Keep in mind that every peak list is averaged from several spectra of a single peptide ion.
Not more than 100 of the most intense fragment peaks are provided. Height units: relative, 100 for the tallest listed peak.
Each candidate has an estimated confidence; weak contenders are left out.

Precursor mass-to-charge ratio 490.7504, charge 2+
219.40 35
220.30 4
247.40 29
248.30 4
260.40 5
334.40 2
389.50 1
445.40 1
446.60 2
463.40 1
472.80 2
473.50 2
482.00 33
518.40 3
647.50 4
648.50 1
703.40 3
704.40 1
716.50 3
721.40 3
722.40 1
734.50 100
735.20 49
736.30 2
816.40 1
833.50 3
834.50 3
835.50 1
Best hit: FVSEEELK
Chance of being right: 0.99
PTMs: none
Elemental formula: C44H69N9O16
Monoisotopic mass: 979.4862 Da
Intensity explained: 77%
Organism: Schizosaccharomyces pombe
Order not shown by the fragments: none
Peak labels: 260.40: y2, 518.40: y4, 647.50: y5, 734.50: y6, 833.50: y7, 247.40: b2, 463.40: b4, 721.40: b6, 834.50: b7, 716.50: y6-H2O, 703.40: b6-H2O, 219.40: a2, 482.00: p-H2O 2+, 648.50: y5 iso1, 704.40: b6-H2O iso1, 722.40: b6 iso1, 835.50: b7 iso1

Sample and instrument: The biological source of the sample is Schizosaccharomyces pombe. MS2 fragmentation method: CID. Low-resolution MS/MS; allow 0.5 m/z on fragment masses.